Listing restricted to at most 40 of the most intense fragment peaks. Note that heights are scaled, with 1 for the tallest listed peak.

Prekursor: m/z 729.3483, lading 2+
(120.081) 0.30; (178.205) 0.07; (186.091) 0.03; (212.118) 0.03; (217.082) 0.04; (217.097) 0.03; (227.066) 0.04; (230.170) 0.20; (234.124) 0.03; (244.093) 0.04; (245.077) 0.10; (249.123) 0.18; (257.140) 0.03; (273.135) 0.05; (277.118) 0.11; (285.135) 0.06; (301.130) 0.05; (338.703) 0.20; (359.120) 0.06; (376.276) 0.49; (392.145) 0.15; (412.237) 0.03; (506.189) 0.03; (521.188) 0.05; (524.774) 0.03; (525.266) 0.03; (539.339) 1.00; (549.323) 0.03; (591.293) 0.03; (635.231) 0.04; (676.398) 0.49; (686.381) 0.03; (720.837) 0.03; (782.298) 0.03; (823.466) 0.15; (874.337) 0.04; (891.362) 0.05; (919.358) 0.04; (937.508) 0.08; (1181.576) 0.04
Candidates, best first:
#1 FEDENFHYK[TMT6plex], probability 99%
Mods: a TMT 6/10/11-plex tag on K9
Molecular formula: C65[13C]4H93N14[15N]O20
Theoretical neutral mass: 1456.6826 Da
Precursor mass error: -0.4 ppm
Backbone bonds with an ion: 7 of 8
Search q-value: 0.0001
From protein: Peptidyl-prolyl cis-trans isomerase D (Ppid, Q9CR16)
Observed mass: 1456.682 Da
Interpreted peaks:
376.276  y1
539.339  y2
676.398  y3
823.466  y4
412.237  y4^2
937.508  y5
1181.576  y7
591.293  y7^2
277.118  b2
392.145  b3
521.188  b4
635.231  b5
782.298  b6
919.358  b7
524.774  y6-H2O^2
525.266  y6-NH3^2
249.123  a2
891.362  a7
720.837  precursor-NH3^2
217.082  int ED-CO
227.066  int ED-H2O
244.093  int EN
245.077  int ED
257.140  int FH-CO
273.135  int HY-CO
285.135  int FH
301.130  int HY
359.120  int DEN
506.189  int DENF
120.081  imm F
230.170  cleaved tag

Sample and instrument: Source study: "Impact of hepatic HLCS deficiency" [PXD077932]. Origin (species): Mus musculus. Experimental condition: run type: fraction series; material: liver; genotype: Hlcs floxed; time: 24 h fasted; tmt mix: eGFP-injected control and iCre-injected Hlcs liver knockout; fraction: 9. The proteins had been digested by trypsin. Acquisition: HCD on Orbitrap Fusion Lumos.